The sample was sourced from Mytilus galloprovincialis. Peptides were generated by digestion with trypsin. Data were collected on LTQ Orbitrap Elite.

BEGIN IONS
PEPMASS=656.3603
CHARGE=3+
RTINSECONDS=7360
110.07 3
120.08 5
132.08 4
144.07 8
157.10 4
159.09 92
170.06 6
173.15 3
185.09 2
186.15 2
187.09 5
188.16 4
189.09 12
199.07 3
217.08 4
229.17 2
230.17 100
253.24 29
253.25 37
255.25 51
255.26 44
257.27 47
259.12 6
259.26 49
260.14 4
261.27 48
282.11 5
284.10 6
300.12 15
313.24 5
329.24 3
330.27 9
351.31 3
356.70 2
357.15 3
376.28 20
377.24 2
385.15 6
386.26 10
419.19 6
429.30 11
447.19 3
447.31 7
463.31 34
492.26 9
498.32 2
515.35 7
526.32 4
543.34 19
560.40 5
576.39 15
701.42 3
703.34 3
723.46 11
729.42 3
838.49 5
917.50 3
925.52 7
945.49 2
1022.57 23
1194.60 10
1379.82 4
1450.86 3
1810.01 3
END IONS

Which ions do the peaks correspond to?
376.28 y1 +K[+229.1629]; 463.31 y2 +S; 576.39 y3 +L; 723.46 y4 +F; 838.49 y5 +D; 925.52 y6 +S; 1022.57 y7 +P; 1379.82 y8 +K[+229.1629]; 1450.86 y9 +A; 217.08 b2 +DT; 945.49 b6; 199.07 b2-H2O; 385.15 b3-H2O; 189.09 a2; 917.50 a6; 282.11 int PSD-H2O; 300.12 int PSD; 447.19 int PSDF; 543.34 int NAK[+229.1629]; 729.42 int WNAK[+229.1629]; 120.08 immonium F; 159.09 immonium W; 230.17 tag ion

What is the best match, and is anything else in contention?
DTWNAK[+229.1629]PSDFLSK[+229.1629], 0.99